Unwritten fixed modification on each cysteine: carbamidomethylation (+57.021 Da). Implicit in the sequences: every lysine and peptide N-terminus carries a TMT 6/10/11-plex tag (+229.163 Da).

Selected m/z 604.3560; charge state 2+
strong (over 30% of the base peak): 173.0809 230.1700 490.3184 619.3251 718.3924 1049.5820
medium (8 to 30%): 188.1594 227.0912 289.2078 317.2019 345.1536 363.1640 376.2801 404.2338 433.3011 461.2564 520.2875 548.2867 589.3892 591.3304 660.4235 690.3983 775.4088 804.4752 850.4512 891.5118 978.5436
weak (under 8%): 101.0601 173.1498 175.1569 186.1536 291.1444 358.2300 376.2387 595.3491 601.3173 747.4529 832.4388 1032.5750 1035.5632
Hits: {"SSGSAVGGK": 0.99}
Modified residues: only the fixed ones; Chemical formula: C45[13C]8H92N12[15N]2O17; Backbone bonds with an ion: 8 of 8; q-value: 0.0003; Protein: MAP/microtubule affinity-regulating kinase 3 (MARK3, P27448); Organism: Homo sapiens; Observed mass: 1206.697 Da; Order not shown by the fragments: none
Marked peaks: {"230.17": "whole tag", "289.21": "a(1)", "317.20": "b(1)", "376.24": "a(2)", "376.28": "y(1)", "404.23": "b(2)", "433.30": "y(2)", "461.26": "b(3)", "490.32": "y(3)", "548.29": "b(4)", "589.39": "y(4)", "591.33": "a(5)", "595.35": "prec-H2O^2+", "601.32": "b(5)-H2O", "619.33": "b(5)", "660.42": "y(5)", "690.40": "a(6)", "718.39": "b(6)", "747.45": "y(6)", "775.41": "b(7)", "804.48": "y(7)", "832.44": "b(8)", "891.51": "y(8)"}

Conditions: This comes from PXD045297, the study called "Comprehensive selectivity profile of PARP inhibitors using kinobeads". The sample derives from Homo sapiens. Sample details: material: lysate mix of HEK293, K-562, HepG2 cells and placenta; method: kinobeads pull-down, TMT labelled. Enzyme used for proteolysis: trypsin.